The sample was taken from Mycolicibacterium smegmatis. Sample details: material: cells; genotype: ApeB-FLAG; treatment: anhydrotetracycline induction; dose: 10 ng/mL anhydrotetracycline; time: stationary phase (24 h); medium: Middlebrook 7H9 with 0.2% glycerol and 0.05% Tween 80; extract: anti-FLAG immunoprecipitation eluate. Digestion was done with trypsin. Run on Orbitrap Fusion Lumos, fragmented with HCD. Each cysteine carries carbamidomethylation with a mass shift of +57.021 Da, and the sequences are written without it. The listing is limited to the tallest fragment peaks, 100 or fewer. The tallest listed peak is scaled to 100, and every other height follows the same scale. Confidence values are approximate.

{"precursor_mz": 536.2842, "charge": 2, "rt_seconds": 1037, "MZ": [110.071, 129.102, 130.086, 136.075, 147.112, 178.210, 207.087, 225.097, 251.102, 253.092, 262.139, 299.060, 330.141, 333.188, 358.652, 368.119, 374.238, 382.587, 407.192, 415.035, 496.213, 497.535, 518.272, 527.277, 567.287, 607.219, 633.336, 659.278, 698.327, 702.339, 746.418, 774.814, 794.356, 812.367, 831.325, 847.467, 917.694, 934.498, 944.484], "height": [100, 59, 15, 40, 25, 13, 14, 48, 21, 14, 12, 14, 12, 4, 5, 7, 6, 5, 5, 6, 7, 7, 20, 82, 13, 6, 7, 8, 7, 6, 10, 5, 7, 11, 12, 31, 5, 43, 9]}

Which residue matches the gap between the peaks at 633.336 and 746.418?
Between the peaks lies a gap of 113.082, matching leucine or isoleucine (L/I), for which the residue mass is 113.084.

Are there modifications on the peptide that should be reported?
No, there is none to report.

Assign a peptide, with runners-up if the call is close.
HSTIQMNLK
Probability correct: 0.99

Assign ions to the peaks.
110.071 [H immonium] | 129.102 [y1-H2O] | 130.086 [y1-NH3] | 147.112 [y1] | 207.087 [b2-H2O] | 225.097 [b2] | 374.238 [y3] | 527.277 [precursor-H2O++] | 567.287 [b5] | 633.336 [y5] | 698.327 [b6] | 746.418 [y6] | 794.356 [b7-H2O] | 812.367 [b7] | 847.467 [y7] | 934.498 [y8]

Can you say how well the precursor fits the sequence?
The deviation from the calculated m/z of 536.2844 is -0.4 ppm.

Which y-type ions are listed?
y1, y3, y5, y6, y7 and y8.

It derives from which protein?
Propane 2-monooxygenase, hydroxylase component large subunit (mimA, A0QTU8), residues 130 to 138.

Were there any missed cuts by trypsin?
Missed sites: 0.